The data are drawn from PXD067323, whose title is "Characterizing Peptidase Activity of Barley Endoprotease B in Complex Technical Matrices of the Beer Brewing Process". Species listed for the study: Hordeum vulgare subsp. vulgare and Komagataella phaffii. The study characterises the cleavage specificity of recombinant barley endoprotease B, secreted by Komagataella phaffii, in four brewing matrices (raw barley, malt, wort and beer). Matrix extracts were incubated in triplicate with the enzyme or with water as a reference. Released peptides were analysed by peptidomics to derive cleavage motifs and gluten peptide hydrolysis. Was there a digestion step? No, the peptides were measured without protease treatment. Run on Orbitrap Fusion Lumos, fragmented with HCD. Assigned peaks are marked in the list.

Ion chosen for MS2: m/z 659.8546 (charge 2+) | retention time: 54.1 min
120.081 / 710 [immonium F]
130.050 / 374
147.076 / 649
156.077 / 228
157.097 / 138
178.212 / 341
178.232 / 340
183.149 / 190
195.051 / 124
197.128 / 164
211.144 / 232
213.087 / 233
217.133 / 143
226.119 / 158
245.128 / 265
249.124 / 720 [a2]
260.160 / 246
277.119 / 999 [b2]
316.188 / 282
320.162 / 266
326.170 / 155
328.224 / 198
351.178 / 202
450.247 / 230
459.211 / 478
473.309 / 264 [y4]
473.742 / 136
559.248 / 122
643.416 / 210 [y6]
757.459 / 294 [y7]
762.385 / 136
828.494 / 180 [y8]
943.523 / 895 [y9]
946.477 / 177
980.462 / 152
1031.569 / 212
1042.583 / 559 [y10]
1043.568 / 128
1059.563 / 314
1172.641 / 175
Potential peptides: {"FEVDANGILNVK": "99%"}
Elemental formula: C59H95N15O19
Calculated monoisotopic mass: 1317.6929 Da
Explained intensity: 40%
Precursor neutral mass: 1317.695 Da
Residues the ladder does not order: F1-E2, G7-I8, L9-K12